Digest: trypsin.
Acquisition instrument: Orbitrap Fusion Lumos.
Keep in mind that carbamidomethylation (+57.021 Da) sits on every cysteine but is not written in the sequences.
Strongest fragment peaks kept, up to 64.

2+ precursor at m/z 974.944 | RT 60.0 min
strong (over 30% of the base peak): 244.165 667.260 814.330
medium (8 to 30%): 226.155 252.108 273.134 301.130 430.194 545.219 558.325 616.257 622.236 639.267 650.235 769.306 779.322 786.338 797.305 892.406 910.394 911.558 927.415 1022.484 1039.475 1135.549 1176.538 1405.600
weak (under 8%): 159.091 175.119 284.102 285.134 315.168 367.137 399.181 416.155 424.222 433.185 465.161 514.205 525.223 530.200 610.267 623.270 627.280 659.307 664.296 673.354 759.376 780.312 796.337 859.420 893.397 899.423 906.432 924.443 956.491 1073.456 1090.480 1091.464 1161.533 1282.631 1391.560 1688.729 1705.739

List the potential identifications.
NWDNHFIYADDKADPK (confidence 99%)

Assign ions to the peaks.
immonium W: 159.091
y2-H2O: 226.155
y2: 244.165
internal NH: 252.108
a2: 273.134
b2-NH3: 284.102
internal HF: 285.134
b2: 301.130
internal DKA: 315.168
internal DNH: 367.137
internal NHF: 399.181
b3: 416.155
internal FIY: 424.222
internal ADDK: 430.194
internal YADD: 465.161
internal DNHF: 514.205
b4: 530.200
y5: 558.325
a5: 639.267
b5-NH3: 650.235
b5: 667.260
y6: 673.354
a6: 786.338
b6-NH3: 797.305
b6: 814.330
y8: 859.420
a7: 899.423
b7-NH3: 910.394
b7: 927.415
y9: 1022.484
b8-NH3: 1073.456
b8: 1090.480
y11: 1282.631
b11: 1391.560
b14: 1705.739

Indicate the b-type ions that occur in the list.
b2, b3, b4, b5, b6, b7, b8, b11 and b14.

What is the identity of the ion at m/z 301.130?
m/z 301.130 is identified as b2, representing the first 2 residues (NW), charge 1+.

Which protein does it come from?
Uncharacterized protein (g.26515, A0A1B6G612, Cuerna arida), residues 47 to 62.

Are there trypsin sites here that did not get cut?
1 skipped, after K12.